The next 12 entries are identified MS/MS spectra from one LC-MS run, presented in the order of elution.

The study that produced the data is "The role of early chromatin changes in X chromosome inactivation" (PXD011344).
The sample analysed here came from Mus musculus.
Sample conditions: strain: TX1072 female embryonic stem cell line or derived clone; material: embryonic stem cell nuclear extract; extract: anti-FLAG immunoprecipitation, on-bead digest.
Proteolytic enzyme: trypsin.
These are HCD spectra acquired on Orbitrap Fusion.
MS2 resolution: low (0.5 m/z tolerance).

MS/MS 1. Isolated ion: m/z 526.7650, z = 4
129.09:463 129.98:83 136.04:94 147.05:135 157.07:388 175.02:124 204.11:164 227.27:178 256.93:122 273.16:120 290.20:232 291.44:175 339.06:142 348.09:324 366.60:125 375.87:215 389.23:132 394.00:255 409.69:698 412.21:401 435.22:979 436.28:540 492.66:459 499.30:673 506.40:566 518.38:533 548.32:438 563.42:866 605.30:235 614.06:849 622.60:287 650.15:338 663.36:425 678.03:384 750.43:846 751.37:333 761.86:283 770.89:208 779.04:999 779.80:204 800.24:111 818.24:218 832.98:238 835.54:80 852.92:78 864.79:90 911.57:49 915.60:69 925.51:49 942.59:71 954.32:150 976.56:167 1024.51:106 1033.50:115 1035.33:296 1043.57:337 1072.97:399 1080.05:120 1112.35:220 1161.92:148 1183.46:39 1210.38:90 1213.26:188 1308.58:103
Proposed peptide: RSPASIDRQNTQSDISGSGK (high, 99%)
Calculated monoisotopic mass: 2103.0305 Da
Marked peaks:
  779.04 b14++
  435.22 y5
  563.42 b10++
  614.06 b11++
  750.43 y8
  409.69 b11+++
  499.30 b5
  506.40 b9++
  129.09 a1 or y1-H2O
  548.32 y6
  663.36 y7
  412.21 b4
  678.03 b12++
  650.15 y19+++
  751.37 y8 isotope
  348.09 y4
  375.87 y8++ or b10+++
  204.11 y2
  147.05 y1
  273.16 y3-H2O
  835.54 b15++

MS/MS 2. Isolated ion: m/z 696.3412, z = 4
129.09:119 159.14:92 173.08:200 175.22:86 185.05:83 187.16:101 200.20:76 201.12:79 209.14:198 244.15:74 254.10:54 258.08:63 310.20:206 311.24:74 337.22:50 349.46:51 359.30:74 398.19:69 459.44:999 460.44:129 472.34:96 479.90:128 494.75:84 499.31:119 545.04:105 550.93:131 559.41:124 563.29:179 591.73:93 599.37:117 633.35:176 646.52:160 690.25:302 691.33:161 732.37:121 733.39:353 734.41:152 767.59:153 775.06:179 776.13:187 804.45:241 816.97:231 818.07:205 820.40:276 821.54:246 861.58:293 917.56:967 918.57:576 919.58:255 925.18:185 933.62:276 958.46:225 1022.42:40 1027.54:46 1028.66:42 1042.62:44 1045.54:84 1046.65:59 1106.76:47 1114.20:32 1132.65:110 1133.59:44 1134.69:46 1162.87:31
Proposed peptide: AHTPEHFSGKEDGASVSGAPSSSSLLAR (high, 99%)
Calculated monoisotopic mass: 2781.3318 Da
Marked peaks:
  459.44 y9++
  917.56 y9
  918.57 y9 isotope
  733.39 y7
  820.40 b7 or y8
  933.62 b19++
  816.97 b16-H2O++
  310.20 b3
  209.14 b2
  646.52 y6
  767.59 b15-H2O++
  734.41 y7 isotope
  559.41 y5
  1132.65 y12
  472.34 y4
  175.22 y1
  1045.54 y11
  359.30 y3
  337.22 b6++
  1027.54 y11-H2O
  1133.59 y12 isotope

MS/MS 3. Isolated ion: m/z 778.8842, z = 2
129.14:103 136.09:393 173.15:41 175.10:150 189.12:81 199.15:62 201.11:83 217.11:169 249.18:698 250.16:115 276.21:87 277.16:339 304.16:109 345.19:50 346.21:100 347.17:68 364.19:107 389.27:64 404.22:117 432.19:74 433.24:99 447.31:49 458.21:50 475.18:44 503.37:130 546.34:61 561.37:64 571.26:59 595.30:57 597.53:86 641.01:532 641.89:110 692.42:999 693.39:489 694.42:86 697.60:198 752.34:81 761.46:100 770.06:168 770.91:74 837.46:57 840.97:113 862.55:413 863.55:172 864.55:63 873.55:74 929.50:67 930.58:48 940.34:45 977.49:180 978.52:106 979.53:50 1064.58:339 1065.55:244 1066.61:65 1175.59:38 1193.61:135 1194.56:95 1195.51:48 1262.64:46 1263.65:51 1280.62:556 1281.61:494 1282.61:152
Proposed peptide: YLSESDGIPYKER (high, 99%)
Calculated monoisotopic mass: 1555.7518 Da
Marked peaks:
  692.42 y5
  249.18 a2
  1280.62 y11
  641.01 y11++
  1281.61 y11 isotope
  693.39 y5 isotope
  862.55 y7
  277.16 b2
  1064.58 y9
  1065.55 y9 isotope
  697.60 y12++
  977.49 y8
  863.55 y7 isotope
  770.06 prec-H2O++
  175.10 y1
  1193.61 y10
  304.16 y2
  364.19 b3
  978.52 y8 isotope
  346.21 b3-H2O
  1194.56 y10 isotope
  597.53 y10++
  752.34 b7
  432.19 y3
  837.46 a8
  595.30 y4
  1263.65 y11-NH3
  1262.64 y11-H2O
  475.18 b4-H2O
  1175.59 y10-H2O

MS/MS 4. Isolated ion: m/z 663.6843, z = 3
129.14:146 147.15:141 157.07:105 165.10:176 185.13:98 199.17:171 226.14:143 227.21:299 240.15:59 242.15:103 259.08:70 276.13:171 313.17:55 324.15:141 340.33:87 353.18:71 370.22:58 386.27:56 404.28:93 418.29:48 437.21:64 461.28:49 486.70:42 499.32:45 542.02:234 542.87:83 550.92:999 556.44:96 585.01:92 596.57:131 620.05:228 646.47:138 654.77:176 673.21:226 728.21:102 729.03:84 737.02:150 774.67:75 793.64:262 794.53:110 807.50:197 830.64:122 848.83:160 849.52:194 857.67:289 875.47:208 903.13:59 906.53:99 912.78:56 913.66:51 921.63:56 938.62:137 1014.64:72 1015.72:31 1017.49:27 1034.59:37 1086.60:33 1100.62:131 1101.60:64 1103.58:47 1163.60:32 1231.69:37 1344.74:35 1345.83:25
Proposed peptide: FQQLQLQQQEKESNLK (fairly high, 90%)
Calculated monoisotopic mass: 1988.0327 Da
Marked peaks:
  857.67 y14++
  793.64 y13++
  673.21 y11++
  276.13 b2
  737.02 y12++
  129.14 y1-H2O
  147.15 y1
  242.15 y2-H2O
  404.28 b3
  1014.64 b8
  386.27 b3-H2O
  921.63 y15++
  461.28 y4
  1103.58 y9
  1231.69 y10
  1344.74 y11
  1086.60 y9-NH3
  1015.72 b8 isotope
  1345.83 y11 isotope

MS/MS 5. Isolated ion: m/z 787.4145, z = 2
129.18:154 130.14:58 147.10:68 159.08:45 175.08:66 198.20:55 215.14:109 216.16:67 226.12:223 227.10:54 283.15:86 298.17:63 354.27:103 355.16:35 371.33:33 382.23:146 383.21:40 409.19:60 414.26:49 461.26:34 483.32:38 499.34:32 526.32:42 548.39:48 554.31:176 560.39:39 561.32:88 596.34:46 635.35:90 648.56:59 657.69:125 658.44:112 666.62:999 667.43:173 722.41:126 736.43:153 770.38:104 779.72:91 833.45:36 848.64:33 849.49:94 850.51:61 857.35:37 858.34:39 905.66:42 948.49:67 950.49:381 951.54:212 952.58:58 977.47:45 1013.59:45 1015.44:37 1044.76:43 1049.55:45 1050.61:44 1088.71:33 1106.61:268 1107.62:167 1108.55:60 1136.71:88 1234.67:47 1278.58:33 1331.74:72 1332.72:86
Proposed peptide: EIPQGVTLTSGNTTR (high, 99%)
Calculated monoisotopic mass: 1572.8107 Da
Marked peaks:
  666.62 y13++
  950.49 y9
  1106.61 y11
  226.12 b2-NH3
  951.54 y9 isotope
  1107.62 y11 isotope
  736.43 y7
  215.14 a2
  849.49 y8
  635.35 y6
  1331.74 y13
  175.08 y1
  850.51 y8 isotope
  548.39 y5
  1234.67 y12
  596.34 a6
  1049.55 y10
  1088.71 y11-H2O

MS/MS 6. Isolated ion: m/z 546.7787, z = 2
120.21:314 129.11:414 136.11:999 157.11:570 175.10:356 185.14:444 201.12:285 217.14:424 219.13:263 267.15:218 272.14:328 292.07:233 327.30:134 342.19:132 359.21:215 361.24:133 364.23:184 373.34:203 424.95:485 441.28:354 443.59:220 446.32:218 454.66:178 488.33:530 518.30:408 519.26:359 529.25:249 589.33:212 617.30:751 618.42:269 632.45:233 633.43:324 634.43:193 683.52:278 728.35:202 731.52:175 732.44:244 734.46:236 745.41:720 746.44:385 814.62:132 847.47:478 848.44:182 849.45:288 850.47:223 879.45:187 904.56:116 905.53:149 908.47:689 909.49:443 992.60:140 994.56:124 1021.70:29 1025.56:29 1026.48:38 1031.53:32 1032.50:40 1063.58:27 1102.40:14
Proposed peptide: ALYQECIPR (high, 99%)
Calculated monoisotopic mass: 1091.5434 Da
Marked peaks:
  136.11 imm Y
  617.30 y5
  745.41 y6
  908.47 y7
  157.11 a2
  488.33 y4
  185.14 b2
  909.49 y7 isotope
  746.44 y6 isotope
  175.10 y1
  272.14 y2
  618.42 y5 isotope
  373.34 y6++
  728.35 y6-NH3
  364.23 y6-H2O++
  454.66 y7++
  1021.70 y8

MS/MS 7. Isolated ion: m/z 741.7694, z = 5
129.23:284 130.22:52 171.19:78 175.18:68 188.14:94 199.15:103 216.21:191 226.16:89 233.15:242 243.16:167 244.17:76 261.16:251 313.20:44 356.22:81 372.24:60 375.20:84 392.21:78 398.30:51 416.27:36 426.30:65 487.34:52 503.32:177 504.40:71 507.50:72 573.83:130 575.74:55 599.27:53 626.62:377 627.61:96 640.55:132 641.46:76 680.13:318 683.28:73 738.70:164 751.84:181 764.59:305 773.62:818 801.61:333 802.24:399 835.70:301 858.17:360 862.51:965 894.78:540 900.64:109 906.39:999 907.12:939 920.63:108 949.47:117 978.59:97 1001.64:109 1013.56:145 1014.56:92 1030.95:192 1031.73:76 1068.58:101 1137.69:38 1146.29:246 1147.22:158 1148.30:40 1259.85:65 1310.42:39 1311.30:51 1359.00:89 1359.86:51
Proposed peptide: MENQLSASKPTGGLPETAREQLDTHMELHSQLR (high, 99%)
Calculated monoisotopic mass: 3703.8046 Da
Marked peaks:
  906.39 y24+++
  862.51 b17-H2O++
  907.12 b18++
  802.24 y20+++
  626.62 y10++
  764.59 y19+++
  261.16 b2
  1146.29 y19++
  233.15 a2
  1030.95 y28+++
  503.32 y4
  243.16 b2-H2O
  1013.56 y8
  640.55 y5
  1001.64 y27+++
  188.14 b3++
  1014.56 y8 isotope
  1359.00 y24++
  375.20 b3
  507.50 y8++
  504.40 y4 isotope
  175.18 y1
  1259.85 y22++
  599.27 b5-NH3
  398.30 y3-H2O
  1310.42 y23++
  416.27 y3

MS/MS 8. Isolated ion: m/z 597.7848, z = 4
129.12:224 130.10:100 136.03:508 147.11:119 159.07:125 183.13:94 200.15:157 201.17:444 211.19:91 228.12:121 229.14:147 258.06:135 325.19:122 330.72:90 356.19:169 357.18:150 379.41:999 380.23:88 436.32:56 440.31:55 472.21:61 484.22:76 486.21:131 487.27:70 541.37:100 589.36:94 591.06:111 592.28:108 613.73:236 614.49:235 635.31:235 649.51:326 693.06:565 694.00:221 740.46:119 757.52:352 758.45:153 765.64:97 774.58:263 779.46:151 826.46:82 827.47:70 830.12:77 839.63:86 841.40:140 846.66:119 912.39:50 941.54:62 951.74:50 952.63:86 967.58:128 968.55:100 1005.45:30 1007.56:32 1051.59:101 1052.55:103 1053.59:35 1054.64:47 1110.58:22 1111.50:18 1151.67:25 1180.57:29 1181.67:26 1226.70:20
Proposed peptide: DLQEPEEYSAGDLDHDLSVKK (high, 99%)
Calculated monoisotopic mass: 2387.1129 Da
Marked peaks:
  693.06 y13++
  136.03 imm Y
  201.17 a2
  649.51 y12++
  774.58 y14++
  613.73 y11++
  635.31 y17+++
  129.12 y1-H2O
  356.19 y3-H2O
  229.14 b2
  841.40 b7
  486.21 b4
  147.11 y1
  765.64 y14-H2O++
  211.19 b2-H2O
  826.46 y7
  830.12 y15-H2O++
  941.54 y8
  1054.64 y9
  1007.56 y18-H2O++
  1151.67 y10-H2O
  1226.70 y11

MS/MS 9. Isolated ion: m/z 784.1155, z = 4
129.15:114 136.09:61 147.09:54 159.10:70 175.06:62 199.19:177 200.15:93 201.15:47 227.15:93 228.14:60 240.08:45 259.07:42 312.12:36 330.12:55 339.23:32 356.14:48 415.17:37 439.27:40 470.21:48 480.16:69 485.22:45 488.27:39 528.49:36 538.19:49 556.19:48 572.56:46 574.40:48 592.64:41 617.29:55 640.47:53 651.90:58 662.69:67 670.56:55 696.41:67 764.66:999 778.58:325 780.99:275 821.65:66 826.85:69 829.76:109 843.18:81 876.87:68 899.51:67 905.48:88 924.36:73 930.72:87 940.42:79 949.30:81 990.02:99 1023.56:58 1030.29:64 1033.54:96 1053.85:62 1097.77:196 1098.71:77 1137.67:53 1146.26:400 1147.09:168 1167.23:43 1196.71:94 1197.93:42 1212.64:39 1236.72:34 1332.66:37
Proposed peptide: LIEEAWTPPAEGEHSLEGEVHCSAEDAVK (fairly high, 90%)
Calculated monoisotopic mass: 3132.4346 Da
Marked peaks:
  764.66 y22+++
  1146.26 y22++
  778.58 y15-H2O++
  780.99 b14++
  1097.77 y21++
  199.19 a2
  129.15 y1-H2O
  1196.71 y23++
  227.15 b2
  843.18 b7
  949.30 y18++
  940.42 b8
  480.16 y9++
  147.09 y1
  538.19 b5-H2O
  356.14 b3
  556.19 b5
  485.22 b4
  415.17 y4-NH3

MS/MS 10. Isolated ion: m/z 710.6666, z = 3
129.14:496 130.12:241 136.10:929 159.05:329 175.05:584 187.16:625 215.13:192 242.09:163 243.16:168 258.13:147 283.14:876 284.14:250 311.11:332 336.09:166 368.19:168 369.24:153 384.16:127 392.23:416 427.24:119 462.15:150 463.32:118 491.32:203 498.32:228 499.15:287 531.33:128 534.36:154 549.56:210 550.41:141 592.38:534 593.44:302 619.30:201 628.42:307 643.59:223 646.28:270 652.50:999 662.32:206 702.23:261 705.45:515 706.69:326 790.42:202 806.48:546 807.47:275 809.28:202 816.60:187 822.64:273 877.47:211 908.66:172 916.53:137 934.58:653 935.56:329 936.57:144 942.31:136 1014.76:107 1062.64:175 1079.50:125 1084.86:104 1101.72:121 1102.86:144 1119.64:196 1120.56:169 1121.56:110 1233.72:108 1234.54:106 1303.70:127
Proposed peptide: WETLNPVGGNPGSDSASQASR (fairly high, 90%)
Calculated monoisotopic mass: 2128.9774 Da
Marked peaks:
  175.05 y1
  159.05 imm W
  646.28 y14++ or b13-H2O++
  619.30 y6
  1062.64 y11
  1233.72 y13
  1234.54 y13 isotope

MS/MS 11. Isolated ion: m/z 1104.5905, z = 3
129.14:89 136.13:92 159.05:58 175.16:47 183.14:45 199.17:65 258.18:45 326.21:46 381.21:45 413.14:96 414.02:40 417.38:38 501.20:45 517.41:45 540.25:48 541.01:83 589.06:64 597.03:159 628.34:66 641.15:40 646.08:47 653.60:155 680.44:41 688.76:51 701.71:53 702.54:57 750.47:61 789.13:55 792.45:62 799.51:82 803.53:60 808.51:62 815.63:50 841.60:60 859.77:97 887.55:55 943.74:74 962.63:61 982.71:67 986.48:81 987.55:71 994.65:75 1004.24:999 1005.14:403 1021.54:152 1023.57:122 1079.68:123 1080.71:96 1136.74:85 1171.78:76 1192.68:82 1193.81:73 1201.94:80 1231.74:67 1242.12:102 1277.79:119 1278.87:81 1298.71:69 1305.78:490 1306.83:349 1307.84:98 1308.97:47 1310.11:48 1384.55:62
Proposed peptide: LIKDRPAAVDLLPPMSPLTFDPVSEEVYAK (fairly high, 90%)
Calculated monoisotopic mass: 3310.7523 Da
Marked peaks:
  1004.24 y18++
  1305.78 b12
  1306.83 b12 isotope
  597.03 b11++
  653.60 b12++
  1021.54 y9
  1079.68 b10
  1023.57 y28-H2O+++ or y28-NH3+++
  1277.79 a12
  859.77 b16++
  413.14 y7++
  1080.71 b10 isotope
  136.13 imm Y
  129.14 y1-H2O
  1136.74 y10
  1192.68 b11
  986.48 y27+++
  1193.81 b11 isotope
  199.17 a2
  1384.55 y12
  750.47 b14++
  841.60 y15++
  381.21 y3

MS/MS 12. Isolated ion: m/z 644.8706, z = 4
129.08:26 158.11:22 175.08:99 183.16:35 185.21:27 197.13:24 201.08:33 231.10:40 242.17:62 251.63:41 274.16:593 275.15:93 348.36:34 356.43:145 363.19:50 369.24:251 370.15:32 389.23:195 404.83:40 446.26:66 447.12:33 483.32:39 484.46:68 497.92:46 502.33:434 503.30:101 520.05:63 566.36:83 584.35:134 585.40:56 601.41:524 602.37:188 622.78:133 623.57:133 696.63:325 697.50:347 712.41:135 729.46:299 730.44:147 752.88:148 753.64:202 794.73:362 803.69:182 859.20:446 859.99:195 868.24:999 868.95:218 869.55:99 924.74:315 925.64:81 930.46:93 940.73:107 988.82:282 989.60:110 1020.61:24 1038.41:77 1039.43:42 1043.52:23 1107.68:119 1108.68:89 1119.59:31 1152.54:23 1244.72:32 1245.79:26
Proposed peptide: NRLVTLPEAIHFLTEIQVLDVR (high, 99%)
Calculated monoisotopic mass: 2575.4486 Da
Marked peaks:
  868.24 b15++
  274.16 y2
  601.41 y5
  859.20 b15-H2O++
  502.33 y4
  794.73 b14-H2O++
  697.50 b6
  696.63 b12++
  924.74 b16++
  729.46 y6
  988.82 b17++
  389.23 y3
  602.37 y5 isotope
  803.69 b14++
  752.88 b13++
  730.44 y6 isotope
  712.41 y6-NH3
  584.35 b5
  622.78 b11++
  1107.68 b10
  940.73 y16++
  503.30 y4 isotope
  175.08 y1
  1108.68 b10 isotope
  566.36 b5-H2O
  242.17 b4++
  585.40 b5 isotope
  497.92 b9++
  251.63 y4++
  483.32 b4
  1244.72 b11
  1245.79 b11 isotope
  158.11 y1-NH3